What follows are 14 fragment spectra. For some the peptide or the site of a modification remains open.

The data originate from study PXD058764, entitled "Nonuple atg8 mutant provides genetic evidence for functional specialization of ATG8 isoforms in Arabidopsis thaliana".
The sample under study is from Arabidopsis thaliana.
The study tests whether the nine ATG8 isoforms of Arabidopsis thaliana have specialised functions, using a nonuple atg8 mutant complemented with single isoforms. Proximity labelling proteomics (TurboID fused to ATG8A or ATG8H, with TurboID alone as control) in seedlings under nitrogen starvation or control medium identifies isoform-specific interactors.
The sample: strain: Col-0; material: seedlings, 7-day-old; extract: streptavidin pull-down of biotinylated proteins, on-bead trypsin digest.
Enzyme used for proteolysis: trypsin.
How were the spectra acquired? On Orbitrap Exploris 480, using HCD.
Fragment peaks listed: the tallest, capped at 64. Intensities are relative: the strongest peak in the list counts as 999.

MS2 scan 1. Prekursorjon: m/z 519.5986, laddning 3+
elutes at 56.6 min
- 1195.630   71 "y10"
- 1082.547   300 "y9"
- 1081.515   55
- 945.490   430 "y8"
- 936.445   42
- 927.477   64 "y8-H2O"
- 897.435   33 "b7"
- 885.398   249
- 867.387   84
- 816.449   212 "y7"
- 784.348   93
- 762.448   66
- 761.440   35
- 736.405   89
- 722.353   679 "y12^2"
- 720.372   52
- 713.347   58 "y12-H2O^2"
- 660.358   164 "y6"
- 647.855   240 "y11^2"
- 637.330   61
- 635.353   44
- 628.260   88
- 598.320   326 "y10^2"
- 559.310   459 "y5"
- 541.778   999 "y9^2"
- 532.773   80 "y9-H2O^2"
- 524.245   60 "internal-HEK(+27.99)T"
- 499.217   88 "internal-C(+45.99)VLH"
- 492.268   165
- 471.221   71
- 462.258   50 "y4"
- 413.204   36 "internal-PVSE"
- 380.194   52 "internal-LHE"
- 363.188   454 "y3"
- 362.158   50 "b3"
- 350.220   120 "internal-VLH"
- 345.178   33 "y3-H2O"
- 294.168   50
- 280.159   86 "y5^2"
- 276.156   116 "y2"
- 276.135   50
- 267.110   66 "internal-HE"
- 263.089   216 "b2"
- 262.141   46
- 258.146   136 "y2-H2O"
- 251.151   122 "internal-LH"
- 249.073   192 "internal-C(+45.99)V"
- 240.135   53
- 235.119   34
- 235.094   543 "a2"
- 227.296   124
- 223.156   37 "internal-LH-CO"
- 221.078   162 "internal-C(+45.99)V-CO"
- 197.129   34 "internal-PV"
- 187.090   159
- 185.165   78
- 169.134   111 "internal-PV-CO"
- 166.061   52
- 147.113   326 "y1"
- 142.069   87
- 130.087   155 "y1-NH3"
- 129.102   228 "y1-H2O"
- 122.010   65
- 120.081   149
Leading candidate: LC(+45.99)VLHEK(+27.99)TPVSEK [strong, 90%]
Monoisotopic mass: 1555.7738 Da
Precursor error: +0.1 ppm
Organism: Bos taurus
Stretches of unproven order: none

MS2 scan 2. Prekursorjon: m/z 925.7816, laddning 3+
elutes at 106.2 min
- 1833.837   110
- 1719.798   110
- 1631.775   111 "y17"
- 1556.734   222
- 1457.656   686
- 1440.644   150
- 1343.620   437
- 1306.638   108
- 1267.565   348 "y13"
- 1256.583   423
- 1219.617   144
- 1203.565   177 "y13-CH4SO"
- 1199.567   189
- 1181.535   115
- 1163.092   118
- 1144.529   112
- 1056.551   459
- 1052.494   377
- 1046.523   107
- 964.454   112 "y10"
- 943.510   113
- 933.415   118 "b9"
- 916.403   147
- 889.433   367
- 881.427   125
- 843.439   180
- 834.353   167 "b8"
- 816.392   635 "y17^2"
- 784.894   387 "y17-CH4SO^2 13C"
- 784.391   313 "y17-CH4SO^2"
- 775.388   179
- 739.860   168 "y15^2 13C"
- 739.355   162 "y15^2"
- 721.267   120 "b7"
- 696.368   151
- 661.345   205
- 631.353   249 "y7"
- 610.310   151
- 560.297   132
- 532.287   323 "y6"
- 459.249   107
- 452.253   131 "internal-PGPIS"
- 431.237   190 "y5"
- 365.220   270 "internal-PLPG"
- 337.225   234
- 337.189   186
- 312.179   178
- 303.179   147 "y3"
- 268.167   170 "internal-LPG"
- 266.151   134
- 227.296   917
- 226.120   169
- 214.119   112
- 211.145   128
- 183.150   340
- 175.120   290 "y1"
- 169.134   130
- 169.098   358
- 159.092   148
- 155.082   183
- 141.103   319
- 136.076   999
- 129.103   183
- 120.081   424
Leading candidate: C(+45.99)AN(+0.98)GTNLLVPLPGPISSEDM(+15.99)AVTGAGAR at M+1 [moderate, 75%]; C(+45.99)ANGTN(+0.98)LLVPLPGPISSEDM(+15.99)AVTGAGAR at M+1 [very weak, 15%]

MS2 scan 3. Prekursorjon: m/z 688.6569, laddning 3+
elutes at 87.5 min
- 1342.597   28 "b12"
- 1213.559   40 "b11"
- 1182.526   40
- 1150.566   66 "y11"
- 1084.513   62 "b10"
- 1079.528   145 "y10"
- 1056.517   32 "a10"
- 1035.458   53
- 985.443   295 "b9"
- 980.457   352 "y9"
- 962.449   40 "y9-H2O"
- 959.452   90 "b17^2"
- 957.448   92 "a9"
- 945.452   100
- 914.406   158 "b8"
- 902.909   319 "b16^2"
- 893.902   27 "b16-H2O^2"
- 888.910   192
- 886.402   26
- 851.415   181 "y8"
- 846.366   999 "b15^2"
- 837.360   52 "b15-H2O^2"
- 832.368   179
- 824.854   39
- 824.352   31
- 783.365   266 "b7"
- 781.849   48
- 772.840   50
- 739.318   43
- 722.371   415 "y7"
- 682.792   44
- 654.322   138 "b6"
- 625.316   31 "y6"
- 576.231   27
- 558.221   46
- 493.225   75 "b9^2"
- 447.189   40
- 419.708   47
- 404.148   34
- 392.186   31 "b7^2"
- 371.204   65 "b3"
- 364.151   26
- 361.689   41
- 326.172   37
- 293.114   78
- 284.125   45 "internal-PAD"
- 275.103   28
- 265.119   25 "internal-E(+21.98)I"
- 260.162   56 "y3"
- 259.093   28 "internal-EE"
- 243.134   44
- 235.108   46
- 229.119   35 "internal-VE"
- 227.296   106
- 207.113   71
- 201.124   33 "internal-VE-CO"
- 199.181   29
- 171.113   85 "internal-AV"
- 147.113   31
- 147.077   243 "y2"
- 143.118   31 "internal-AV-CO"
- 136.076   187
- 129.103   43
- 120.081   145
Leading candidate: VDRPADEMAVEEPTEIIGA with a sodium ion in place of a proton (+21.982 Da); the site is not settled [strong, 90%]

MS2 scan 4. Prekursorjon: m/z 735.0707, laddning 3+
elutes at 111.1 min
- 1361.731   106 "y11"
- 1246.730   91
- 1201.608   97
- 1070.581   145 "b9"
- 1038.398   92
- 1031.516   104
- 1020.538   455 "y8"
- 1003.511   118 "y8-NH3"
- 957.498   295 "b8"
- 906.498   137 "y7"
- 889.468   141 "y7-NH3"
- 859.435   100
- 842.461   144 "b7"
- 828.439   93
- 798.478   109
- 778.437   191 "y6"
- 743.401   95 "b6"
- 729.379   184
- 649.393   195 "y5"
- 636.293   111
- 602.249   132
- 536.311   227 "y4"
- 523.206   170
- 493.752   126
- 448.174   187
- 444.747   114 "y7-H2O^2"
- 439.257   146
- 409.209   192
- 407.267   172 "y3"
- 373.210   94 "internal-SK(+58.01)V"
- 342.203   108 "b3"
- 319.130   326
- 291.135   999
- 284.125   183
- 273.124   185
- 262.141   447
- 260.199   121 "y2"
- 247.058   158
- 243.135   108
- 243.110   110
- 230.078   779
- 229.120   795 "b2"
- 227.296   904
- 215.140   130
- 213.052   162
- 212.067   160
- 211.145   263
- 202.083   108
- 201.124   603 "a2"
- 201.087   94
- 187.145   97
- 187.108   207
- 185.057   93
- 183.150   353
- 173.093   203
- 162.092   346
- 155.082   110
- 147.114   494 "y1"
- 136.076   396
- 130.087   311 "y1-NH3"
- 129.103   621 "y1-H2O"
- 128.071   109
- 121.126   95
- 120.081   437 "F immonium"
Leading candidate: VELQSK(+58.01)VDLLNQEIEFLK [weak, 40%]; anything else [weak, 60%]

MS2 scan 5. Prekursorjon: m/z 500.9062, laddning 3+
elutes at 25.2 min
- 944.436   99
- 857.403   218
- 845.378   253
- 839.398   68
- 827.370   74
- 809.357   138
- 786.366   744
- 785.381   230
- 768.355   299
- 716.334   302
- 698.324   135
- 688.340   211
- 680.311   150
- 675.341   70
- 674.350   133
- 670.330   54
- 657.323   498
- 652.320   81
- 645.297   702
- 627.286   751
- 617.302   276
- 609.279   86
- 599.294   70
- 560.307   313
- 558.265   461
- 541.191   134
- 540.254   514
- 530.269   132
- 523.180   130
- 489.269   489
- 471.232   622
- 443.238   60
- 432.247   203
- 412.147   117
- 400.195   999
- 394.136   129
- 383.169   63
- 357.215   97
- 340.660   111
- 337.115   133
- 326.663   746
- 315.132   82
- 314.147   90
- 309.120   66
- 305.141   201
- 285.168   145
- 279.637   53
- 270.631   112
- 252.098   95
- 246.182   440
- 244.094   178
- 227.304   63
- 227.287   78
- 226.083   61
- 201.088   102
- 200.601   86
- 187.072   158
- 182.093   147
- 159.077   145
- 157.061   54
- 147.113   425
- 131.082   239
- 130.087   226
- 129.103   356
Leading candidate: no reliable match

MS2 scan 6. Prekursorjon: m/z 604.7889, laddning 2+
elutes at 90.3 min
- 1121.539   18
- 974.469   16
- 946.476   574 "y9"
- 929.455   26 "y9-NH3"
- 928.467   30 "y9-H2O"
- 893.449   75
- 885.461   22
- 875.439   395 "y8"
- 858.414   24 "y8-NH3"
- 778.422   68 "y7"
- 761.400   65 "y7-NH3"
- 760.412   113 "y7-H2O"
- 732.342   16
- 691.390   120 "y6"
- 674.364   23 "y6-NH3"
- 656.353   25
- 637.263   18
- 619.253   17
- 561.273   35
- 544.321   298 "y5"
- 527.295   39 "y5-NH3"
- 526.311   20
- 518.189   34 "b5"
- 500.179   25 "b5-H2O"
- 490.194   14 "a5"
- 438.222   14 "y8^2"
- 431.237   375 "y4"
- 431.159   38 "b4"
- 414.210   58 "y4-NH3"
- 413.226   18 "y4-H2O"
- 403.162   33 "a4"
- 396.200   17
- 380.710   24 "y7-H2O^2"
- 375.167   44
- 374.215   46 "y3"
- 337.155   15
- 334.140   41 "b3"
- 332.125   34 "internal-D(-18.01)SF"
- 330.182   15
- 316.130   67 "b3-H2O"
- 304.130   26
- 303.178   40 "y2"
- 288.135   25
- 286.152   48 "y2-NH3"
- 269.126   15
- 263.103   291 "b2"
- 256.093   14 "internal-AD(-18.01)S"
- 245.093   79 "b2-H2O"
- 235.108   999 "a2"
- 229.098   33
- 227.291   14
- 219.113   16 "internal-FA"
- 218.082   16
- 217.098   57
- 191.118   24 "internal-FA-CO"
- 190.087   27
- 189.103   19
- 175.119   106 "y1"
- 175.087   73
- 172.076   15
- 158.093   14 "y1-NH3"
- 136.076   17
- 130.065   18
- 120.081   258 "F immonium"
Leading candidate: DFAD(-18.01)SFLGAQR [strong, 85%]; DFADS(-18.01)FLGAQR [very weak, 5%]
Monoisotopic mass: 1207.5622 Da
Precursor error: +0.9 ppm
Stretches of unproven order: D1-F2

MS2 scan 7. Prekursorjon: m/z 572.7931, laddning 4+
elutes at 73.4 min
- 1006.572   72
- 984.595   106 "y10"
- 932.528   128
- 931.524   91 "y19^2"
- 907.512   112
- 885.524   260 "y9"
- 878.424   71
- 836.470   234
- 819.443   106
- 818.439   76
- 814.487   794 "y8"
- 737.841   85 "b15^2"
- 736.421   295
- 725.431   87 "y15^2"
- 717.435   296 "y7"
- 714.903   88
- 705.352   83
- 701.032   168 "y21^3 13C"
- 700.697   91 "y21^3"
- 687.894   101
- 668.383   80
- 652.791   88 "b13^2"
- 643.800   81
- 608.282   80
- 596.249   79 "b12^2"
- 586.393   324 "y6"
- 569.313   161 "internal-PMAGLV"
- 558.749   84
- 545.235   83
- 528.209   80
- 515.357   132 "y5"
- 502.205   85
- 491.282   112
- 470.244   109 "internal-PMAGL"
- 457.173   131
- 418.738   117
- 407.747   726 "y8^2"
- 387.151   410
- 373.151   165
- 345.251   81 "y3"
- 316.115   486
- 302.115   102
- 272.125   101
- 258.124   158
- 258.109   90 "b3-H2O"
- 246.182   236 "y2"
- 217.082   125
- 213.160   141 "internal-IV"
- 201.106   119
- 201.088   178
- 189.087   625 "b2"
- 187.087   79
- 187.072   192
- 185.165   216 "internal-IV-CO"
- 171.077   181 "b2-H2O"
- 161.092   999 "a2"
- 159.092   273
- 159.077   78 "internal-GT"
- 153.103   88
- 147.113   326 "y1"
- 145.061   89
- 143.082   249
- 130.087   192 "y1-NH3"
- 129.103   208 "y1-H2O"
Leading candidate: TSSETSSHPPGTIVAPMAGLVVK, carrying a sodium ion in place of a proton (+21.982 Da) at an undetermined site [strong, 90%]

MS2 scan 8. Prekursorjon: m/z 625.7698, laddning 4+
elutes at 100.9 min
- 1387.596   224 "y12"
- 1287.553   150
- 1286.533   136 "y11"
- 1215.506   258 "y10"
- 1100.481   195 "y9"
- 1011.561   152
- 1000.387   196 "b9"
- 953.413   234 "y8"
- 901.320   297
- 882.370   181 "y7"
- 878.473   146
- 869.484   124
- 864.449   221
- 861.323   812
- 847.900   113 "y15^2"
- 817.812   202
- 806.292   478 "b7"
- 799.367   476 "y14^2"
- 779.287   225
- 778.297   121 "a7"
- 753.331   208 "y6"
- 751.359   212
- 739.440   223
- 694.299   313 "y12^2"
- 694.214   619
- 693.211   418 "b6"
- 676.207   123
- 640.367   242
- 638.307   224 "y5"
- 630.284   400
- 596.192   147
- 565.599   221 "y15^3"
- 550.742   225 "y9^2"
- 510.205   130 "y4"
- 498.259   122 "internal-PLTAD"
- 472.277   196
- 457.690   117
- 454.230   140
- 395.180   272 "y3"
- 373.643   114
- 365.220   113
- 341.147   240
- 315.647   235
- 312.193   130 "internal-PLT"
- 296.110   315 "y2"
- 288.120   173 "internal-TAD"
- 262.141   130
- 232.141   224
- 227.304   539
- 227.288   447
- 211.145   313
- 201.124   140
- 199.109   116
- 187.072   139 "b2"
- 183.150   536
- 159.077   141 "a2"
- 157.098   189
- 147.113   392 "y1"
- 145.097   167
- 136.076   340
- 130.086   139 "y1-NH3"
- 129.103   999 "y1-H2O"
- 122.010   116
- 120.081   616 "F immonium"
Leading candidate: DAIPENLPPLTADFAEDKDVC(+45.99)K plus an iron(III) ion in place of three protons (+52.911 Da), site not determined [strong, 90%]
Organism: Bos taurus

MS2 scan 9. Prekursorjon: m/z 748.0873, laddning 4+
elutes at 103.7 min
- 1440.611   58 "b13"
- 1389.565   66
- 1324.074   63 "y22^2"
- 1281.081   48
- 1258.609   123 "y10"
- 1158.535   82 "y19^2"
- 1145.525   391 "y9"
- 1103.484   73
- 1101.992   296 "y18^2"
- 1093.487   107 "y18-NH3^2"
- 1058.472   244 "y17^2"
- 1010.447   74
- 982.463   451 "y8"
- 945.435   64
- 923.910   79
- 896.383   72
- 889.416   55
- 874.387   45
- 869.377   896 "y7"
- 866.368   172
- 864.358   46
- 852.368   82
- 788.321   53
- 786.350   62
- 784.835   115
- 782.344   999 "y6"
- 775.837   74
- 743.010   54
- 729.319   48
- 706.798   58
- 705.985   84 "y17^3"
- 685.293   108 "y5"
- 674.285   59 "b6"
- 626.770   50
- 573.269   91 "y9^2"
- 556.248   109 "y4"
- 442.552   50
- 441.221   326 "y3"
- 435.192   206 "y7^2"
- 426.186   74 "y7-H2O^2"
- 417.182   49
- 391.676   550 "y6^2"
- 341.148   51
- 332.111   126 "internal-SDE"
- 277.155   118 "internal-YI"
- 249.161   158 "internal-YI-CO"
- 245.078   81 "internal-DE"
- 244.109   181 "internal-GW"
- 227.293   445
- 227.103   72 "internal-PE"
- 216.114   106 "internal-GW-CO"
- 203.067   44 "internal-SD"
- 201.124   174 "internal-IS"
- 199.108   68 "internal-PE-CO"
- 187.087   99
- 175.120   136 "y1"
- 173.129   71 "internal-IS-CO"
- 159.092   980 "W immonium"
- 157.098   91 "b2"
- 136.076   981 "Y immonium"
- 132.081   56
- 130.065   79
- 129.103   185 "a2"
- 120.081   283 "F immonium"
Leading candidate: VGWSDEISPENGFQYIYLSPEDHER plus a sodium ion in place of a proton (+21.982 Da), site not determined [strong, 90%]

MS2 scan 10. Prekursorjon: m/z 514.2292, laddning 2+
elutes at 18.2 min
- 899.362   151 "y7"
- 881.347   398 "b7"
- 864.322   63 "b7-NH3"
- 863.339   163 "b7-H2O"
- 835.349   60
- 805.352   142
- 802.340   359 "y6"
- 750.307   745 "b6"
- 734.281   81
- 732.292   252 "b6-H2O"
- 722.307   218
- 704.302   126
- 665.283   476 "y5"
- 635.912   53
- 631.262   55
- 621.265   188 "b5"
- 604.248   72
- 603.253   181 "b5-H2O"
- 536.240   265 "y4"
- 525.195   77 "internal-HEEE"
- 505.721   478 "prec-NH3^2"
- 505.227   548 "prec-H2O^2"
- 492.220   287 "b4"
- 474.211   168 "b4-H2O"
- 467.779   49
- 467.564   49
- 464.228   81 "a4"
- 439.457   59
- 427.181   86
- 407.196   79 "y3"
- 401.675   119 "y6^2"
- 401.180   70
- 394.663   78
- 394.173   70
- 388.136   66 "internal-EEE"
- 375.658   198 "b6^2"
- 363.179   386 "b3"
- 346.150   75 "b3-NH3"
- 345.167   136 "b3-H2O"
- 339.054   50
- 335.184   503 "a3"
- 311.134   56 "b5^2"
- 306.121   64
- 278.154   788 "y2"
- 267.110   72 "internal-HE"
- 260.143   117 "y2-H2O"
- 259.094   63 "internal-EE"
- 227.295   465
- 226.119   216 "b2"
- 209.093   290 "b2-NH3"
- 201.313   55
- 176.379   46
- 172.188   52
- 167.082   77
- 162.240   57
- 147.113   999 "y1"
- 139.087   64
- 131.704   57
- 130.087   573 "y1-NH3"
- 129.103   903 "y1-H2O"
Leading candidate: KN(-17.03)HEEEMK [moderate, 75%]; anything else [very weak, 25%]

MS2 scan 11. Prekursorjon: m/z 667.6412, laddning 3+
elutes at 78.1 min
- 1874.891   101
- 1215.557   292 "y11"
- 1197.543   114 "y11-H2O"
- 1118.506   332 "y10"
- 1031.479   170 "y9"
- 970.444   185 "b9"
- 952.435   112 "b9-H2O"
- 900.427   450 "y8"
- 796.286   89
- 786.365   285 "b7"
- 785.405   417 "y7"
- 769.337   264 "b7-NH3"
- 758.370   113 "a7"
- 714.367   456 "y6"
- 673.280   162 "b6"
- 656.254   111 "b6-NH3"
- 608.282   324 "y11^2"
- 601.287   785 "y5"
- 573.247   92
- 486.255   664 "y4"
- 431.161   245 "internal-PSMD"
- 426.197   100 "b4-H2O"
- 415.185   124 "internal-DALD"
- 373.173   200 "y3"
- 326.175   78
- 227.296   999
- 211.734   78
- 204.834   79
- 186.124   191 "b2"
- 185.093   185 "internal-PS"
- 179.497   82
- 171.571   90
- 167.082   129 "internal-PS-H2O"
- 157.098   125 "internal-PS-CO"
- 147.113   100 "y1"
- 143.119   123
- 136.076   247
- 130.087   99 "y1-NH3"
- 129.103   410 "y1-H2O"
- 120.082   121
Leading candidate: GKEEDNLPSMDALDIN(-17.03)EK [moderate, 75%]; anything else [very weak, 25%]

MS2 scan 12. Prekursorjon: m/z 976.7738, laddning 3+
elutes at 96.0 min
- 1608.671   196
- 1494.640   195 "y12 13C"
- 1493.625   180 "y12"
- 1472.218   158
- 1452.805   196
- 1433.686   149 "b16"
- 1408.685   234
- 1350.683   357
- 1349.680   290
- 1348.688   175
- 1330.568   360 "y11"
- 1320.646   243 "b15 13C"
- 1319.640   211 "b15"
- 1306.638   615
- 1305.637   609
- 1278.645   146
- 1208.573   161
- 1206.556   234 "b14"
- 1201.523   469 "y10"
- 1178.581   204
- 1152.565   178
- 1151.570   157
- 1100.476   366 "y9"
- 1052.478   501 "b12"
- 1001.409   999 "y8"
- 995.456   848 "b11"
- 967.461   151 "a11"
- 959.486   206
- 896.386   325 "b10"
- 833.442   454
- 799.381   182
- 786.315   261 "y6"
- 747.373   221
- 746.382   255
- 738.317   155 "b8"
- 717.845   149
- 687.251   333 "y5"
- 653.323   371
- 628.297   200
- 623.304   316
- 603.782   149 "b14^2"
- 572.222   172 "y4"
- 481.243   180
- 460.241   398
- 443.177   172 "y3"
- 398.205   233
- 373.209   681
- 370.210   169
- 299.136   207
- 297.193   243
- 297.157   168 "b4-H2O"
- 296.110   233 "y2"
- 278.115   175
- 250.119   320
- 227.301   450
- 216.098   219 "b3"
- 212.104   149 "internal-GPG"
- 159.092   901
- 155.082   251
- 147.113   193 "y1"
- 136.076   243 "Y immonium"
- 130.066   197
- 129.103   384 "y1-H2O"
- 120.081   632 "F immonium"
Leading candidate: AGSVN(+0.98)GNHSAVGPGINYETVSQVDEFC(+45.99)K at M+2 [moderate, 75%]; AGSVNGN(+0.98)HSAVGPGINYETVSQVDEFC(+45.99)K at M+2 [very weak, 15%]

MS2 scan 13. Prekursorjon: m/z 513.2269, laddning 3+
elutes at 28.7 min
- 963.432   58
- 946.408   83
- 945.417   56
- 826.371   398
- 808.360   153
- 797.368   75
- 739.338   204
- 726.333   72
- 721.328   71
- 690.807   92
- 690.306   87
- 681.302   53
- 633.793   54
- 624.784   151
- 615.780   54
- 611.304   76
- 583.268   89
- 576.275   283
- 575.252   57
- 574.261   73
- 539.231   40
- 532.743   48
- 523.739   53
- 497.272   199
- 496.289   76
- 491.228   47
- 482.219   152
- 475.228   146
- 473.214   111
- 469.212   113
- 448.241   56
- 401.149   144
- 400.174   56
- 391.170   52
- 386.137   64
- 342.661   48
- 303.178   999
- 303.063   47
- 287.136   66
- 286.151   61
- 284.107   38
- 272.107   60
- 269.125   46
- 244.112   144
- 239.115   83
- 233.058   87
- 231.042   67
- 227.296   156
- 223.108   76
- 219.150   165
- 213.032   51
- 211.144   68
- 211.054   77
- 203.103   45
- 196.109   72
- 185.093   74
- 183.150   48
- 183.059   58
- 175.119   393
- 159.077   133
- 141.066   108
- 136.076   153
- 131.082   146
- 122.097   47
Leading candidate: unassigned

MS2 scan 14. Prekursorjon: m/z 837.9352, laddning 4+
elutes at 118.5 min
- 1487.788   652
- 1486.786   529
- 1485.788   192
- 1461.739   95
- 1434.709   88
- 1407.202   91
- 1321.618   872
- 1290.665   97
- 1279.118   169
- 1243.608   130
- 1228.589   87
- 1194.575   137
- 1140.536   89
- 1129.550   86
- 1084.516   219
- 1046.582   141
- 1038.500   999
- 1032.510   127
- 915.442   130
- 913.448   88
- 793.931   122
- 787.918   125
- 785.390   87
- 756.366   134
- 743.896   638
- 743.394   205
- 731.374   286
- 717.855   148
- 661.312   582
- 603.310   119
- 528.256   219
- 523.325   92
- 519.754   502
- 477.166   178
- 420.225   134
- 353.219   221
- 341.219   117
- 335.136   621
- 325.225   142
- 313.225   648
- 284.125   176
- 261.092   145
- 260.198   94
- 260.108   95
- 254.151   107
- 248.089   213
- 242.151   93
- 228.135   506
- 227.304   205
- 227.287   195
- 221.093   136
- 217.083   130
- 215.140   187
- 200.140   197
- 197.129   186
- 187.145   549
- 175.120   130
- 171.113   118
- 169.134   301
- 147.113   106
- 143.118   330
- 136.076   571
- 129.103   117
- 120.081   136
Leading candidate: none found